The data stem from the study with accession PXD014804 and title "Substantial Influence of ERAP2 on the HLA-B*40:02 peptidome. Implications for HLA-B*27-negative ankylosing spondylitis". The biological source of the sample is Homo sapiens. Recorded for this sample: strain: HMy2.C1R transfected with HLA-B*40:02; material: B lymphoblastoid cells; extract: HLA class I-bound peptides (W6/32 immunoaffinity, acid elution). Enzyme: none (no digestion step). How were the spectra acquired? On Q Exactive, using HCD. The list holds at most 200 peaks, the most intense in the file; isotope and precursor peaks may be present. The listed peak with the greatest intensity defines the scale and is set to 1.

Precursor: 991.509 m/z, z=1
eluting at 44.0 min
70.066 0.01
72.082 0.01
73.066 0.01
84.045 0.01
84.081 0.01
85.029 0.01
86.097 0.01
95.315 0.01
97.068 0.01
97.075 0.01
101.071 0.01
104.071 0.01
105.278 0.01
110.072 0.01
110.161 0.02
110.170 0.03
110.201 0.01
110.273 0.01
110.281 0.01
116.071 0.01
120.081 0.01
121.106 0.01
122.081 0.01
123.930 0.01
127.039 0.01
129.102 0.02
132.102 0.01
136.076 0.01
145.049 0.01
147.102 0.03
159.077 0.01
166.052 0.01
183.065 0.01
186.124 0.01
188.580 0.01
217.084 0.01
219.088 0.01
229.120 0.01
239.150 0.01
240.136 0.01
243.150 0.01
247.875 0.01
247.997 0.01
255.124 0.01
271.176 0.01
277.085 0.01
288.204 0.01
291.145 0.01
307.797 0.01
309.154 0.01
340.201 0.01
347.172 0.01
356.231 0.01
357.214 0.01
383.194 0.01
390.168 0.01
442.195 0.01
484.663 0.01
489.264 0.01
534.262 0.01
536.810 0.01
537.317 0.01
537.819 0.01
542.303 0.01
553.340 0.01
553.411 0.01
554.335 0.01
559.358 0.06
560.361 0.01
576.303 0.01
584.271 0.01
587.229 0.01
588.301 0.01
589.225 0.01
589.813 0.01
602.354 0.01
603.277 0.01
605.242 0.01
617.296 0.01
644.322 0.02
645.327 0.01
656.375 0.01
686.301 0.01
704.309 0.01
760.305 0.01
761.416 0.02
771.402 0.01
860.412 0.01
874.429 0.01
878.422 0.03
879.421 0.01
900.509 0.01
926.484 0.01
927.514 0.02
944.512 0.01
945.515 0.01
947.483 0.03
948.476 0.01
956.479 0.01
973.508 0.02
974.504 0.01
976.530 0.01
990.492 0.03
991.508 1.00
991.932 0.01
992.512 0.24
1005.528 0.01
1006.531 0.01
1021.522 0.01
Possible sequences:
1) TESDTAVRL [98%]
Molecular formula: C40H70N12O17; Calculated monoisotopic mass: 990.4982 Da; Bond coverage: 5 of 8; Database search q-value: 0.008; Species: Homo sapiens
Fragment assignments: y1 132.102, y2 288.204, y5 559.358, y7 761.416, b6 605.242, b7 704.309, b8 860.412, y6-18 656.375, b6-18 587.229, b7-18 686.301, prec 991.508, immonium V 72.082, immonium E-18 84.045, immonium L/I 86.097, y5+i 560.361, prec+i 992.512